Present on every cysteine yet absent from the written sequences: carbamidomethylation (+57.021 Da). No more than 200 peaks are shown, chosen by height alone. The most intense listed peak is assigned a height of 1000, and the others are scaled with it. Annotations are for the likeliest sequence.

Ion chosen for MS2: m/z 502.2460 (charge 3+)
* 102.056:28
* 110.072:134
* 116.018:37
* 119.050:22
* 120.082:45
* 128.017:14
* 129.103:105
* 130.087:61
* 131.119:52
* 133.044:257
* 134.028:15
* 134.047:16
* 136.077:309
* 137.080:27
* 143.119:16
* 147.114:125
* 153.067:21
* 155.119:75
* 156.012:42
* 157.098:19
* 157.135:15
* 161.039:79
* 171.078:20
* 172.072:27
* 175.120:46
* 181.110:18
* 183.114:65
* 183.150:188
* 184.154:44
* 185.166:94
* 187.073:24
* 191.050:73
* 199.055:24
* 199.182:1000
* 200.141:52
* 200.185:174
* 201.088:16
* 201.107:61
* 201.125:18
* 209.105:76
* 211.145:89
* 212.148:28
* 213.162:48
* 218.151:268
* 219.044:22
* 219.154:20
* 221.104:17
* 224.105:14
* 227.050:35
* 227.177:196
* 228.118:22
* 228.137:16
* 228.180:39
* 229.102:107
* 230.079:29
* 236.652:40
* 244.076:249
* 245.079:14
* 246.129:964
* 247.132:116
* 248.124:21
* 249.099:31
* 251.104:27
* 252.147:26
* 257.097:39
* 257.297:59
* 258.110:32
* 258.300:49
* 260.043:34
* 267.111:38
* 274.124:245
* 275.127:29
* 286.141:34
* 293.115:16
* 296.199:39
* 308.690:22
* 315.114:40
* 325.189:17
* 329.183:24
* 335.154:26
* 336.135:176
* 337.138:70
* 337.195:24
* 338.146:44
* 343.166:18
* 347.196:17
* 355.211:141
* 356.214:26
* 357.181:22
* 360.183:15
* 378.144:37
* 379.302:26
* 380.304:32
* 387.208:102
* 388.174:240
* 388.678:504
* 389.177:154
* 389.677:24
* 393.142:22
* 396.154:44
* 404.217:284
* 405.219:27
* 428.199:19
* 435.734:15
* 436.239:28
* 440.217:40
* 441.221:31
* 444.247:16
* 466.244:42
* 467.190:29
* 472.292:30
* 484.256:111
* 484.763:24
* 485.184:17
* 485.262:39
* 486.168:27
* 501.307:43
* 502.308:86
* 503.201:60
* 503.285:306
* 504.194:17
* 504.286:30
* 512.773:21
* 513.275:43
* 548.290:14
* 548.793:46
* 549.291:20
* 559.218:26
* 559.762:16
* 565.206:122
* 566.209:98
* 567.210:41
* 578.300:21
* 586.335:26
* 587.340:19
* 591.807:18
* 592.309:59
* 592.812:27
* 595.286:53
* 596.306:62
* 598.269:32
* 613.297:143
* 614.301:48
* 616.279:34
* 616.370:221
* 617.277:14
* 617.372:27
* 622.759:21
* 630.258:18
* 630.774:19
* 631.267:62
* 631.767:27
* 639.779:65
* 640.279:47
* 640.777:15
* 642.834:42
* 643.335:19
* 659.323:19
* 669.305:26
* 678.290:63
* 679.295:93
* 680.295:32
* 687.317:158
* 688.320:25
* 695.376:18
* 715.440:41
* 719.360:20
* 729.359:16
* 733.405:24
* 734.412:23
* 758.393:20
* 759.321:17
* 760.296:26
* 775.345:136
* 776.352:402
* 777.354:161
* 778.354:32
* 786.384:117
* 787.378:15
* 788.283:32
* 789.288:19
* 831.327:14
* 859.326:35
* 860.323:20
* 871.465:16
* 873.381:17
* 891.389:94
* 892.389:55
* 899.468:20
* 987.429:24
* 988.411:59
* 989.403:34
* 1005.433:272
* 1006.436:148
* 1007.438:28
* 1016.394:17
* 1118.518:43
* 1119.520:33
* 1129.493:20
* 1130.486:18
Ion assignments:
102.056 imm. E
110.072 imm. H
129.103 y1-H2O+
130.087 y1-NH3+
133.044 imm. C(cam)
134.047 imm. C(cam) isotope
136.077 imm. Y
137.080 imm. Y isotope
147.114 y1+
181.110 HA-CO internal
199.182 a2+
200.141 y2-H2O+
200.185 a2+ isotope
201.125 y2-NH3+
209.105 HA internal
218.151 y2+
219.154 y2+ isotope
227.177 b2+
228.137 IN internal
228.180 b2+ isotope
230.079 ND internal
246.129 IC-CO internal
247.132 IC-CO internal isotope
267.111 Q(deam)H internal
274.124 IC internal
275.127 IC internal isotope
293.115 YE internal
338.146 Q(deam)HA internal
343.166 IND internal
355.211 y3+
356.214 y3+ isotope
378.144 EQ(deam)H-H2O internal
387.208 b3+
393.142 NDY internal
396.154 EQ(deam)H internal
466.244 y4-H2O+
467.190 EQ(deam)HA internal
484.256 y4+
485.262 y4+ isotope
559.218 YEQ(deam)H internal
559.762 y9++
595.286 y5-H2O+
613.297 y5+
614.301 y5+ isotope
630.774 y10-H2O++
631.267 y10-NH3++
631.767 y10-NH3++ isotope
639.779 y10++
640.279 y10++ isotope
640.777 y10++ 2nd isotope
687.317 y11-H2O++
729.359 b6+
873.381 y7-H2O+
891.389 y7+
892.389 y7+ isotope
987.429 y8-H2O+
988.411 y8-NH3+
1005.433 y8+
1006.436 y8+ isotope
1007.438 y8+ 2nd isotope
1118.518 y9+
1119.520 y9+ isotope
Leading candidate: LICINDYEQ(deam)HAK (secure, 99%)
Chemical formula: C65H101N17O22S; Calculated mass: 1503.7028 Da; Error: +8.9 ppm; Explained intensity: 47%; Organism: Homo sapiens; Order not fixed by the main ion series: none

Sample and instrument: Sample species: Homo sapiens. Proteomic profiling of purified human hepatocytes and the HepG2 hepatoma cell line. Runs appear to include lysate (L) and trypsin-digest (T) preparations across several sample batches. Experimental condition: method: Q Exactive, LC-MS/MS. The peptides come from proteins digested with trypsin. The experiment used HCD for fragmentation.